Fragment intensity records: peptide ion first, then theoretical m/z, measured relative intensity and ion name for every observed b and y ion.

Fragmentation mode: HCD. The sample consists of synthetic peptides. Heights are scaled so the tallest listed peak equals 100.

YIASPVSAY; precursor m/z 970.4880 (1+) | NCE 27
182.081 [2] y1,
253.118 [1] y2,
277.155 [7] b2,
340.150 [7] y3,
348.192 [6] b3,
435.224 [14] b4,
439.219 [1] y4,
532.277 [7] b5,
536.271 [100] y5,
623.304 [25] y6,
631.345 [24] b6,
694.341 [7] y7,
718.377 [11] b7,
789.414 [18] b8,
807.425 [1] y8

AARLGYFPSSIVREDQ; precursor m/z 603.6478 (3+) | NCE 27
147.076 [6] y1,
262.103 [1] y2,
299.183 [2] b3,
316.679 [2] b6++,
380.203 [2] y6++,
390.214 [8] b7++,
423.719 [1] y7++,
438.740 [8] b8++,
469.288 [2] b5,
482.256 [3] b9++,
515.762 [54] y9++,
547.247 [12] y4,
589.296 [4] y10++,
632.352 [39] b6,
646.315 [43] y5,
709.899 [4] b13++,
759.400 [15] y6,
774.420 [3] b14++,
779.420 [100] b7,
831.934 [8] b15++,
833.931 [1] y14++,
846.432 [31] y7,
933.464 [29] y8,
963.505 [4] b9,
1030.516 [26] y9,
1050.537 [7] b10,
1163.621 [2] b11

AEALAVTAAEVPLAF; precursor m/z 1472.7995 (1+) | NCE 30
201.087 [13] b2,
272.124 [43] b3,
385.208 [27] b4,
447.260 [63] y4,
456.245 [100] b5,
546.329 [13] y5,
555.314 [85] b6,
656.361 [68] b7,
727.398 [77] b8,
798.436 [86] b9,
927.478 [88] b10,
1026.547 [16] b11

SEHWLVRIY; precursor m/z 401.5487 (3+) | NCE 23
182.081 [12] y1,
217.082 [4] b2,
270.614 [4] b4++,
275.671 [4] y4++,
295.165 [5] y2,
327.156 [6] b5++,
332.213 [1] y5++,
354.141 [13] b3,
376.690 [1] b6++,
425.253 [3] y6++,
451.266 [48] y3,
454.741 [26] b7++,
493.782 [32] y7++,
511.283 [14] b8++,
540.220 [17] b4,
550.335 [100] y4,
558.303 [36] y8++,
653.304 [20] b5,
663.419 [16] y5,
849.498 [10] y6

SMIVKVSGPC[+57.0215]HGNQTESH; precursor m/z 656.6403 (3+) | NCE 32
156.077 [98] y1,
219.080 [100] b2,
243.109 [64] y2,
332.164 [99] b3,
372.151 [4] y3,
431.232 [22] b4,
455.194 [23] y8++,
473.199 [18] y4,
583.736 [18] y10++,
612.247 [30] y11++,
655.763 [80] y12++,
658.396 [21] b6,
705.297 [83] y13++,
715.301 [7] y6,
769.344 [99] y14++,
772.322 [52] y7,
802.449 [5] b8,
818.878 [76] y15++,
863.406 [16] b16++,
875.420 [34] y16++,
909.381 [21] y8,
1059.533 [6] b10,
1069.412 [7] y9,
1223.486 [5] y11,
1310.518 [13] y12

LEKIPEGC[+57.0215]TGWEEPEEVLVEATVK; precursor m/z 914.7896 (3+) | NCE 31
147.113 [20] y1,
243.134 [23] b2,
246.181 [9] y2,
347.229 [15] y3,
371.229 [32] b3,
418.266 [23] y4,
484.313 [70] b4,
547.309 [35] y5,
607.337 [61] y11++,
646.377 [39] y6,
700.829 [10] b12++,
710.408 [8] b6,
759.461 [58] y7,
858.529 [21] y8,
987.572 [34] y9,
1028.508 [16] b9,
1085.530 [18] b10,
1116.615 [26] y10,
1130.028 [16] y20++,
1213.667 [100] y11,
1271.609 [16] b11,
1342.710 [22] y12,
1400.651 [11] b12,
1471.753 [13] y13,
1529.694 [28] b13

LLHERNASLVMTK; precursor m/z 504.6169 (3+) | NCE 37
147.113 [92] y1,
227.175 [14] b2,
248.160 [100] y2,
364.234 [14] b3,
379.201 [57] y3,
382.214 [11] b6++,
417.733 [13] b7++,
461.249 [78] b8++,
478.269 [23] y4,
517.791 [30] b9++,
574.808 [36] y10++,
591.353 [16] y5,
643.338 [72] y11++,
678.385 [4] y6,
699.880 [16] y12++,
763.421 [3] b6,
863.466 [3] y8,
921.490 [45] b8,
1019.567 [2] y9,
1034.574 [30] b9,
1133.643 [13] b10

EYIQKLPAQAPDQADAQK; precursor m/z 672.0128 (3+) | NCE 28
147.113 [3] y1,
275.171 [1] y2,
293.113 [18] b2,
346.208 [6] y3,
388.183 [8] y7++,
406.197 [3] b3,
436.709 [78] y8++,
461.235 [5] y4,
472.228 [14] y9++,
532.273 [7] y5,
534.256 [1] b4,
536.295 [4] b9++,
571.814 [2] b10++,
620.302 [10] y12++,
660.331 [11] y6,
662.351 [1] b5,
676.844 [3] y13++,
740.891 [10] y14++,
775.358 [11] y7,
804.921 [11] y15++,
861.463 [15] y16++,
872.411 [100] y8,
943.448 [25] y9,
1142.620 [6] b10,
1239.596 [10] y12,
1352.680 [1] y13

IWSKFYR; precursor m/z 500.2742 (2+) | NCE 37
175.119 [16] y1,
300.171 [6] b2,
307.176 [2] y4++,
338.182 [6] y2,
350.692 [2] y5++,
387.203 [1] b3,
443.732 [7] y6++,
485.251 [20] y3,
613.346 [15] y4,
700.378 [100] y5,
886.457 [30] y6